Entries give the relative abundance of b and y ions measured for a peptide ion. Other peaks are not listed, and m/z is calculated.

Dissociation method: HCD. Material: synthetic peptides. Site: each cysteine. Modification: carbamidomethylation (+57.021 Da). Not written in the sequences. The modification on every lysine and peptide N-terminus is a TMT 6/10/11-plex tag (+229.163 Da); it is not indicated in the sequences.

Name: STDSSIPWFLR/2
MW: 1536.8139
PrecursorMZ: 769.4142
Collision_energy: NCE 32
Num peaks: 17
175.119 450 y1
288.203 70 y2
317.202 130 b1
418.250 160 b2
533.277 699 b3
620.309 50 b4
707.341 420 b5
718.404 330 y5
820.425 909 b6
831.488 90 y6
918.520 110 y7
1005.552 999 y8
1103.557 220 b8
1120.579 130 y9
1221.626 190 y10
1250.625 160 b9
1363.710 210 b10

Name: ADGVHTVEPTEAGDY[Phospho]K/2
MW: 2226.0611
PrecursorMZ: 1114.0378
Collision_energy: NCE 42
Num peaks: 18
301.207 190 b1
376.276 330 y1
416.234 999 b2
473.256 789 b3
572.324 869 b4
619.305 549 y2
709.383 569 b5
734.332 90 y3
791.354 220 y4
810.431 300 b6
862.391 250 y5
909.499 170 b7
991.434 20 y6
1038.542 250 b8
1092.481 50 y7
1189.534 190 y8
1417.645 20 y10
1518.693 30 y11

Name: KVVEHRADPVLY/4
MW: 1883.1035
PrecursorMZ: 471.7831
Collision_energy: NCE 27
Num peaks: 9
182.081 280 y1
295.165 90 y2
457.807 20 b4++
465.282 470 b8+++
497.633 180 b9+++
530.656 999 b10+++
568.350 599 b11+++
697.419 20 b8++
795.480 80 b10++

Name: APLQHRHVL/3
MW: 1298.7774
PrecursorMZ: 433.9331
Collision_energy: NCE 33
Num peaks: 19
132.102 90 y1
231.170 90 y2
301.207 999 b1
331.198 50 y5++
368.229 60 y3
388.734 30 b5++
395.228 20 y6++
398.260 110 b2
466.785 659 b6++
500.296 50 y8++
511.344 390 b3
524.330 140 y4
535.314 689 b7++
584.849 50 b8++
639.403 180 b4
661.389 280 y5
776.462 30 b5
789.448 70 y6
932.563 30 b6

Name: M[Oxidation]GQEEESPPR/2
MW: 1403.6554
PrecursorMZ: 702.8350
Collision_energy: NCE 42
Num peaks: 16
175.119 322 y1
272.172 144 y2
369.224 699 y3
377.206 89 b1
434.227 22 b2
456.257 999 y4
562.286 44 b3
585.299 300 y5
691.328 89 b4
714.342 211 y6
820.371 55 b5
843.384 78 y7
949.413 44 b6
971.443 55 y8
1028.464 355 y9
1036.445 22 b7

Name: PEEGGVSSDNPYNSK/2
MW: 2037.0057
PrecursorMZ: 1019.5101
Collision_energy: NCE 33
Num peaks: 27
327.223 20 b1
376.276 579 y1
456.266 599 b2
463.308 719 y2
577.351 539 y3
585.308 659 b3
642.330 200 b4
699.351 310 b5
740.414 90 y4
798.419 430 b6
837.467 859 y5
885.452 170 b7
951.510 999 y6
972.484 80 b8
1066.537 100 y7
1087.510 979 b9
1153.569 110 y8
1201.553 440 b10
1240.601 200 y9
1298.606 30 b11
1339.669 30 y10
1396.691 50 y11
1453.712 130 y12
1461.670 50 b12
1575.712 70 b13
1582.755 50 y13
1662.745 10 b14

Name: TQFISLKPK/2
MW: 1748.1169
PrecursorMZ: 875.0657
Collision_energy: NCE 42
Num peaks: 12
331.218 649 b1
376.276 330 y1
459.276 979 b2
472.339 40 y4++
473.328 999 y2
606.345 749 b3
719.429 340 b4
806.461 380 b5
830.586 50 y3
919.545 60 b6
943.670 20 y4
1030.703 60 y5

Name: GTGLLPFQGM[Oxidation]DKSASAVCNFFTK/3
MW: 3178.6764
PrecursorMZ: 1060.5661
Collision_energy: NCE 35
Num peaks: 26
287.192 89 b1
376.276 422 y1
388.239 111 b2
445.261 178 b3
477.323 244 y2
558.345 777 b4
624.392 222 y3
671.429 999 b5
768.482 22 b6
771.460 133 y4
885.503 111 y5
903.995 22 b13++
909.503 289 y12++
915.550 89 b7
967.016 44 y13++
1018.548 44 b16++
1043.609 89 b8
1045.534 222 y6
1100.630 22 b9
1144.602 155 y7
1215.639 111 y8
1247.666 89 b10
1302.671 133 y9
1362.693 67 b11
1373.708 67 y10
1460.740 67 y11

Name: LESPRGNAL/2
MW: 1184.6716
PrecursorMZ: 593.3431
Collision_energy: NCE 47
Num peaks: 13
132.102 340 y1
203.139 130 y2
317.182 20 y3
343.254 290 b1
406.745 90 b5++
472.297 849 b2
492.277 50 b7++
527.796 20 b8++
559.329 999 b3
627.357 220 y6
656.382 50 b4
714.389 270 y7
843.432 170 y8